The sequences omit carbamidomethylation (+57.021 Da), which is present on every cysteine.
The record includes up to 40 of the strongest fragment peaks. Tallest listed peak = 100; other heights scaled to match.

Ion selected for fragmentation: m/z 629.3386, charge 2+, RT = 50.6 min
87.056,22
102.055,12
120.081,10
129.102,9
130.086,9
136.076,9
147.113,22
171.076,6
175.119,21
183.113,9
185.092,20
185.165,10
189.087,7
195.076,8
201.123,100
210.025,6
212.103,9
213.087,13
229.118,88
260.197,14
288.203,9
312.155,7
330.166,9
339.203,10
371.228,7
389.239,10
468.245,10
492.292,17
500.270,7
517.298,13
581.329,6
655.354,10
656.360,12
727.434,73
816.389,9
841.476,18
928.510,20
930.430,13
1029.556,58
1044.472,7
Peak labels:
- y1, 147.11
- y2, 260.20
- y3, 389.24
- y4, 517.30
- y6, 727.43
- y7, 841.48
- y8, 928.51
- y9, 1029.56
- b2, 229.12
- b3, 330.17
- y1-H2O, 129.10
- y1-NH3, 130.09
- y3-H2O, 371.23
- y4-NH3, 500.27
- b3-H2O, 312.16
- a2, 201.12
- int. TS-H2O, 171.08
- int. TS, 189.09
- int. NP, 212.10
- int. PLQ, 339.20
- int. PLQE, 468.25
- int. PLQEL, 581.33
- immonium N, 87.06
- immonium E, 102.06
First choice: VETSNPLQELK, 99%
Molecular formula: C54H92N14O20 | Error: +1.1 ppm | Bonds covered: 8 of 10 | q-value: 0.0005 | Measured neutral mass: 1256.663 Da | Order taken from the database: V1-E2, P6-L7

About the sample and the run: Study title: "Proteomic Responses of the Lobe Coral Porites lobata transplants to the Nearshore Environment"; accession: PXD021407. Source species: Porites lobata. The sample: material: coral fragment; extract: host S9 post-mitochondrial protein fraction, tryptic digest. Digestion: trypsin. Mass spectrometer Q Exactive, fragmentation HCD.